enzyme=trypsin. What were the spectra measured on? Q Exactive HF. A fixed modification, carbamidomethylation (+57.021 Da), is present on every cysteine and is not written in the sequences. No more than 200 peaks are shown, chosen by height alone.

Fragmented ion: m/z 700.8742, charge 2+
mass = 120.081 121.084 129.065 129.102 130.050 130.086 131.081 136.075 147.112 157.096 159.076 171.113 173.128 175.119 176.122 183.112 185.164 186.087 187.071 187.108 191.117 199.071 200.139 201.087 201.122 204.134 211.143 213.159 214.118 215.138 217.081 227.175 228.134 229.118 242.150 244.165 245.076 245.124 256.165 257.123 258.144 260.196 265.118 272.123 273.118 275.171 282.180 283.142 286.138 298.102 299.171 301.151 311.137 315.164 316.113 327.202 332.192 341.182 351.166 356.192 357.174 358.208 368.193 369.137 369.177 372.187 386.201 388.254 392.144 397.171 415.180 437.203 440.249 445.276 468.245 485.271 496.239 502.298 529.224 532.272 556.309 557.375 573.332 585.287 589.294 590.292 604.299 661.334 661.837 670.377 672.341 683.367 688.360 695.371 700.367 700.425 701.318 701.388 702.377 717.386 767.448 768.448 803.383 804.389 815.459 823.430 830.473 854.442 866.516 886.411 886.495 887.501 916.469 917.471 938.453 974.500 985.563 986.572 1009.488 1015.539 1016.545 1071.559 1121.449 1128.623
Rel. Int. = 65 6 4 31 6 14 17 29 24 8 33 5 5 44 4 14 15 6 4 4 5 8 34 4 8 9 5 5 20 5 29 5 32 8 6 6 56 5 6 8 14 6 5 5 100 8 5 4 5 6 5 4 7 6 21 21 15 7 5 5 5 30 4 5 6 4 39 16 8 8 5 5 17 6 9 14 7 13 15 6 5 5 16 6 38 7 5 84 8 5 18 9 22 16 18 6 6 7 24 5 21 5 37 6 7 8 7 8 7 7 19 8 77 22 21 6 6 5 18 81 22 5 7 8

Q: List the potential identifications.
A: SANIVLDDANLQK (confidence 99%)

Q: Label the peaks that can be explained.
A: 129.102 is y1-H2O, 130.086 is y1-NH3, 131.081 is a2, 147.112 is y1, 159.076 is b2, 245.124 is a3, 258.144 is y2-NH3, 273.118 is b3, 275.171 is y2, 299.171 is ANI internal, 327.202 is NIV internal, 356.192 is NLQ internal, 358.208 is a4, 368.193 is b4-H2O, 369.177 is b4-NH3, 386.201 is b4, 388.254 is y3, 415.180 is LDDA internal, 468.245 is b5-NH3, 485.271 is b5, 502.298 is y4, 556.309 is y5-NH3, 573.332 is y5, 688.360 is y6, 695.371 is b7-H2O, 803.383 is y7, 804.389 is y7 iso1, 916.469 is y8, 917.471 is y8 iso1, 1015.539 is y9, 1016.545 is y9 iso1, 1128.623 is y10
Apparently also in the isolation window: DEFADGASYLQGK (2+, m/z 700.82): 204.134 is y2, 245.076 is b2, 332.192 is y3, 392.144 is b3, 445.276 is y4, 823.430 is y8, 938.453 is y9, 1009.488 is y10